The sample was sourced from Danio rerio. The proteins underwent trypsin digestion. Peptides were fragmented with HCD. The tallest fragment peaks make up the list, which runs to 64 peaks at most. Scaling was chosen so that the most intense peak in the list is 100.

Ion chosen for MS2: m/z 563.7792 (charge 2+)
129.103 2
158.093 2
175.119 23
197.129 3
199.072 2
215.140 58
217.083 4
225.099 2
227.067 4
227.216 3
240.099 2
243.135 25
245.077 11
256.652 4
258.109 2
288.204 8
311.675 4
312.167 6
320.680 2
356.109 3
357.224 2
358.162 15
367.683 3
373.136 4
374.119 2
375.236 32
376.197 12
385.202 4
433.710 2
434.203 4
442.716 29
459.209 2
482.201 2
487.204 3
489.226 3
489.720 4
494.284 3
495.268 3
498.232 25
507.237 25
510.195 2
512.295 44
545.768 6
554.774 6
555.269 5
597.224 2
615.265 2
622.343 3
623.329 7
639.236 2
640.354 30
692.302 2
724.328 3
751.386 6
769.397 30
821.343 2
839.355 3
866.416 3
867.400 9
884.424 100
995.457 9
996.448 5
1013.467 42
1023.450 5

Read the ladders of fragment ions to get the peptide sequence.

A neutral mass of 1125.544 Da follows from the precursor at m/z 563.7792 with charge 2+.

Series: y; read from: C-terminus; start: water plus a proton (19.018):
y1 175.119: +156.101 = R
y2 288.204: +113.085 = L/I
y3 375.236: +87.032 = S
y4 512.295: +137.059 = H
y5 640.354: +128.059 = Q
y6 769.397: +129.043 = E
y7 884.424: +115.027 = D
y8 1013.467: +129.043 = E
MH+ exceeds the last y ion by 113.08, corresponding to L/I

b ladder, starting at 1.007 for a proton, read from the N-terminus:
b2 243.135: +242.128 = possibly E + L/I, or K + N
b3 358.162: +115.027 = D
b4 487.204: +129.042 = E
b5 615.265: +128.061 = Q
b7 839.355: +224.090 = possibly H + S
Interval from the last b ion to the full peptide (MH+ less H2O): 269.19 = possibly L/I + R

The matched sequence, LEDEQHSLR, has a theoretical mass of 1125.541 Da. The mass differences alone cannot distinguish L from I.

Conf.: near certain, 99%
Peak identities:
- y1, 175.119
- y2, 288.204
- y3, 375.236
- y4, 512.295
- y4^2, 256.652
- y5, 640.354
- y5^2, 320.680
- y6, 769.397
- y6^2, 385.202
- y7, 884.424
- y7^2, 442.716
- y8, 1013.467
- y8^2, 507.237
- b2, 243.135
- b3, 358.162
- b4, 487.204
- b5, 615.265
- b7, 839.355
- y1-NH3, 158.093
- y3-H2O, 357.224
- y4-H2O, 494.284
- y4-NH3, 495.268
- y5-H2O, 622.343
- y5-NH3, 623.329
- y5-H2O^2, 311.675
- y5-NH3^2, 312.167
- y6-H2O, 751.386
- y6-H2O^2, 376.197
- y7-H2O, 866.416
- y7-NH3, 867.400
- y7-H2O^2, 433.710
- y7-NH3^2, 434.203
- y8-H2O, 995.457
- y8-NH3, 996.448
- y8-H2O^2, 498.232
- b7-H2O, 821.343
- a2, 215.140
- a4, 459.209
- parent-H2O^2, 554.774
- parent-NH3^2, 555.269
- internal ED-CO, 217.083
- internal HS, 225.099
- internal ED-H2O, 227.067
- internal EQ-H2O, 240.099
- internal ED, 245.077
- internal EQ, 258.109
- internal EDE-H2O, 356.109
- internal DEQ, 373.136
- internal EDE, 374.119
- internal EQHS, 482.201
- internal DEQH, 510.195